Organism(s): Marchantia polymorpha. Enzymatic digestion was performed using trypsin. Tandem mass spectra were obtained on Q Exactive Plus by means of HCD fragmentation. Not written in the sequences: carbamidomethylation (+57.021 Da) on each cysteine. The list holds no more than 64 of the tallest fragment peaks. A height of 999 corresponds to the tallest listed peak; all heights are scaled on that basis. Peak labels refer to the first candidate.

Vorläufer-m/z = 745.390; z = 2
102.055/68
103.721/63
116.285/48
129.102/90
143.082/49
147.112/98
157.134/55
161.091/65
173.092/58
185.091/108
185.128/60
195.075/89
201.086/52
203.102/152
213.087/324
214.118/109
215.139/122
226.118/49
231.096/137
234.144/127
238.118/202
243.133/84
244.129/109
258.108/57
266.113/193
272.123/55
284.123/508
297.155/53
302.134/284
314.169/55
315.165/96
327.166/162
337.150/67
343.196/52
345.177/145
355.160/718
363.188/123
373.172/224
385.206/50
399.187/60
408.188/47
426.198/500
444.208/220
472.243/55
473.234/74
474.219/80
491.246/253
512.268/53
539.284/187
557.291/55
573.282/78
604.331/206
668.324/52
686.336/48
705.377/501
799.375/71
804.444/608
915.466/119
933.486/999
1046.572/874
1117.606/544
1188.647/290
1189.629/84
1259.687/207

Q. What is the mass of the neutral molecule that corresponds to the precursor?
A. Subtract 1.00728 from the m/z and multiply the result by 2: 1488.765 Da.

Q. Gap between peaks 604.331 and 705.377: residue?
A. Observed difference: 101.046. Matching residue: threonine (T). Residue mass: 101.048.

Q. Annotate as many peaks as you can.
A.
933.49: y(8)
1046.57: y(9)
355.16: b(4)-H2O
804.44: y(7)
1117.61: y(10)
284.12: b(3)-H2O
705.38: y(6)
426.20: b(5)-H2O
213.09: b(2)-H2O
1188.65: y(11)
302.13: b(3)
491.25: y(4)
373.17: b(4)
444.21: b(5)
1259.69: y(12)
604.33: y(5)
539.28: b(6)-H2O
203.10: a(2)
345.18: y(3)-H2O
231.10: b(2)
234.14: y(2)
363.19: y(3)
215.14: internal-TL
915.47: y(8)-H2O
244.13: internal-TAA
214.12: internal-AAA
147.11: y(1)
315.17: internal-TAAA
129.10: y(1)-H2O
243.13: internal-LE
474.22: y(4)-NH3
473.23: y(4)-H2O
102.06: a(1)
185.13: internal-AL
173.09: internal-TA
258.11: internal-QE
472.24: internal-TLQE
314.17: internal-ALE
557.29: b(6)
157.13: internal-AL-CO
343.20: internal-TLQ
668.32: b(7)-H2O
385.21: internal-AALE
226.12: internal-TAA-H2O
143.08: internal-AA
686.34: b(7)

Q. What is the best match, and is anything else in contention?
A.
  ETAAALEVTLQESK, high, 99%